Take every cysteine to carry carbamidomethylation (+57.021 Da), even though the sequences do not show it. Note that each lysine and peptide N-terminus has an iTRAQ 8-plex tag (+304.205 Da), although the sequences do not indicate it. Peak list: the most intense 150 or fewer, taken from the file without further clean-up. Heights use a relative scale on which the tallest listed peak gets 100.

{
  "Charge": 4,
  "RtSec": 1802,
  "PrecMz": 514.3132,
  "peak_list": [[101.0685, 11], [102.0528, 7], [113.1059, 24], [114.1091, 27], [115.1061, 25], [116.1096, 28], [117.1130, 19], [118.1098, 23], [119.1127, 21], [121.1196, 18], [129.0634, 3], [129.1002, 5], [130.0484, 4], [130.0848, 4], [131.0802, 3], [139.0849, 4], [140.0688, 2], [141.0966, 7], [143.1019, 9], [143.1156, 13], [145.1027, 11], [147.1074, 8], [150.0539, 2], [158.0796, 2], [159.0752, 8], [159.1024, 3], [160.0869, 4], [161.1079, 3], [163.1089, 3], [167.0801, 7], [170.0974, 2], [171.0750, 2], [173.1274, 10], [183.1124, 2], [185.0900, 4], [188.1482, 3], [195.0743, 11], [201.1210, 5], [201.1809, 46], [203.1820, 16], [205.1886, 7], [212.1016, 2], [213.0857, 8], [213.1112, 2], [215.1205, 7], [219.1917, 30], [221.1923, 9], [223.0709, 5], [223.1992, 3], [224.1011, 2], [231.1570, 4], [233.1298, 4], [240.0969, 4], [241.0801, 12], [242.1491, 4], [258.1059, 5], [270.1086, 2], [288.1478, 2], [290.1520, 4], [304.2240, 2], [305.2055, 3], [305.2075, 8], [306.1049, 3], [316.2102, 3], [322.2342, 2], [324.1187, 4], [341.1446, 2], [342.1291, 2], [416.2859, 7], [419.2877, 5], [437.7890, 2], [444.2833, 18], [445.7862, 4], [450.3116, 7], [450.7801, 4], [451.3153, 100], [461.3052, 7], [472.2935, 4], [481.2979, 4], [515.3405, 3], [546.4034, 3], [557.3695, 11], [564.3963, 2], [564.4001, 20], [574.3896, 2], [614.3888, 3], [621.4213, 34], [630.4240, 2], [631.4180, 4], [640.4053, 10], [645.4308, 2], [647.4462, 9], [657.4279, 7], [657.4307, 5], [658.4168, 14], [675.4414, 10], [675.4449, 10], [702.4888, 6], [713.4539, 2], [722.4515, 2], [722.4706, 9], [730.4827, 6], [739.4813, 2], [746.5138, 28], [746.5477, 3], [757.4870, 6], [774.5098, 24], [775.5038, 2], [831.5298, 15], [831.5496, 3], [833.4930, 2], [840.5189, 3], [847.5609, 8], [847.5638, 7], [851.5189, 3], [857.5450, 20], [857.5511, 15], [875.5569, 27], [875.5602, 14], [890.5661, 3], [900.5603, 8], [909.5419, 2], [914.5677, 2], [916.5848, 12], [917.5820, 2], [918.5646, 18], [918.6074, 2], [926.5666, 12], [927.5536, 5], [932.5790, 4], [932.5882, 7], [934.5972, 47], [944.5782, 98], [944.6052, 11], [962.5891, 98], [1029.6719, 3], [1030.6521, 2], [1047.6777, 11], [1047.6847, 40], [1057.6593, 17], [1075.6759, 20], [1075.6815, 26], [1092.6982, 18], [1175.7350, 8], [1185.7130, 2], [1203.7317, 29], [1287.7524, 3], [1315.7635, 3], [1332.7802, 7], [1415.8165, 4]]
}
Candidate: RLTVTSLQETGLK, confident, 99%
Formula: C76[13C]14H160N24[15N]2O27
Intensity explained: 56%
Protein: Filamin-C (Flnc, Q8VHX6)
Location: 2411-2423
Observed mass: 2053.224 Da
Fragment annotation: 113.1059 -> reporter, 114.1091 -> reporter, 115.1061 -> reporter, 116.1096 -> reporter, 117.1130 -> reporter, 118.1098 -> reporter, 119.1127 -> reporter, 121.1196 -> reporter, 131.0802 -> int TG-CO, 159.0752 -> int TG, 173.1274 -> int TV-CO, 183.1124 -> int TV-H2O, 201.1210 -> int TV, 231.1570 -> b(1)²⁺, 240.0969 -> int QE-H2O, 242.1491 -> int LQ, 258.1059 -> int QE, 451.3153 -> y(1), 461.3052 -> b(1), 546.4034 -> a(2), 557.3695 -> b(2)-NH3, 564.4001 -> y(2), 574.3896 -> b(2), 621.4213 -> y(3), 647.4462 -> a(3), 657.4307 -> b(3)-H2O, 658.4168 -> b(3)-NH3, 675.4449 -> b(3), 722.4706 -> y(4), 746.5138 -> a(4), 757.4870 -> b(4)-NH3, 774.5098 -> b(4), 833.4930 -> y(5)-H2O, 847.5638 -> a(5), 851.5189 -> y(5), 857.5511 -> b(5)-H2O, 875.5602 -> b(5), 934.5972 -> a(6), 944.5782 -> b(6)-H2O, 962.5891 -> b(6), 1047.6777 -> a(7), 1057.6593 -> b(7)-H2O, 1075.6759 -> b(7), 1175.7350 -> a(8), 1185.7130 -> b(8)-H2O, 1203.7317 -> b(8), 1315.7635 -> b(9)-NH3, 1332.7802 -> b(9), 1415.8165 -> b(10)-H2O

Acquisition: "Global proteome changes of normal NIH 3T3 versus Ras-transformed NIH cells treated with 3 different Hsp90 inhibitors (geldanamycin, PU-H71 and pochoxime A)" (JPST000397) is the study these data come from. The material is from Mus musculus. Experimental condition: material: cultured fibroblast cells; time: 24 h treatment; medium: DMEM with 10% fetal bovine serum; mixed in run: normal NIH-3T3 and Ras-transformed NIH-3T3 cells treated with vehicle (DMSO), geldanamycin, PU-H71 or pochoxime A. Digestion enzyme: trypsin. These spectra were measured on TripleTOF 5600.